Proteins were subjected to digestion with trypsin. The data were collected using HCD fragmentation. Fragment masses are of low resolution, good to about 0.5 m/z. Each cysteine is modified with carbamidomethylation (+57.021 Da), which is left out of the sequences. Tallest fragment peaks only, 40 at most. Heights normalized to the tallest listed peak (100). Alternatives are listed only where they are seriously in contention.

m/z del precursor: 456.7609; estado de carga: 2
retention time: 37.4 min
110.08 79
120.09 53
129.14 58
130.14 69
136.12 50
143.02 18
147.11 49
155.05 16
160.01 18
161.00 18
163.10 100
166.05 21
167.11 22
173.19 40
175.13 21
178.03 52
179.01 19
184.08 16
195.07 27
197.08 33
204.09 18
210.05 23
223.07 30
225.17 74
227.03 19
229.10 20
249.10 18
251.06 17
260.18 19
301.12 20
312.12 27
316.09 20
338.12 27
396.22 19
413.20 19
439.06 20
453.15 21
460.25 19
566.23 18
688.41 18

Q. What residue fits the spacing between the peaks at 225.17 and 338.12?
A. The match is leucine or isoleucine (L/I): gap 112.95, residue mass 113.08.

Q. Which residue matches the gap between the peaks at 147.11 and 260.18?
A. Between the peaks lies a gap of 113.07, matching leucine or isoleucine (L/I), for which the residue mass is 113.08.

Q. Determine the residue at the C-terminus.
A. Lysine (K)

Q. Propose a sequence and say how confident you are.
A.
- SHIDISLK | probable

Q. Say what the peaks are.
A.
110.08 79 [immonium H]
120.09 53 [?]
129.14 58 [y1-H2O]
130.14 69 [?]
136.12 50 [?]
143.02 18 [?]
147.11 49 [y1]
155.05 16 [?]
160.01 18 [?]
161.00 18 [?]
163.10 100 [?]
166.05 21 [?]
167.11 22 [?]
173.19 40 [?]
175.13 21 [?]
178.03 52 [?]
179.01 19 [?]
184.08 16 [?]
195.07 27 [?]
197.08 33 [a2]
204.09 18 [?]
210.05 23 [?]
223.07 30 [?]
225.17 74 [b2]
227.03 19 [?]
229.10 20 [?]
249.10 18 [?]
251.06 17 [?]
260.18 19 [y2]
301.12 20 [?]
312.12 27 [?]
316.09 20 [?]
338.12 27 [b3]
396.22 19 [?]
413.20 19 [y7++]
439.06 20 [?]
453.15 21 [b4]
460.25 19 [y4]
566.23 18 [b5]
688.41 18 [y6]

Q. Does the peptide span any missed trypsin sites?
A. None were missed.